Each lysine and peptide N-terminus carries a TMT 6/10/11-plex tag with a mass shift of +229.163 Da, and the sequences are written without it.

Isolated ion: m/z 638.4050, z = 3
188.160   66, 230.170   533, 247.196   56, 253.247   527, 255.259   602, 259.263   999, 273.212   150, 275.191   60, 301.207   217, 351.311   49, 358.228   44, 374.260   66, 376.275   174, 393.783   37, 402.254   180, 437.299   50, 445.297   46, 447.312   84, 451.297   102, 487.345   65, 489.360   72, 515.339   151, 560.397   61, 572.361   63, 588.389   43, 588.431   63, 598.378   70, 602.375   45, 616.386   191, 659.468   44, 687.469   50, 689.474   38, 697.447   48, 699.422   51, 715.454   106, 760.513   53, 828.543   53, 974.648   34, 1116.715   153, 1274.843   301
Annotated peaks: 376.275 y1 +K, 602.375 y3 +PE, 699.422 y4 +P, 451.297 b5++, 230.170 cleaved tag
Putative peptide: KGGLSIISPPEK (0.70)
Neutral mass: 1912.193 Da

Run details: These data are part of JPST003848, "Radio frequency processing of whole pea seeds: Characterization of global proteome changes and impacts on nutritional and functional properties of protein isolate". The sample was prepared from Lathyrus oleraceus subsp. oleraceus. Recorded for this sample: material: seed protein isolate. Enzyme used for proteolysis: trypsin. These spectra were measured on Q Exactive.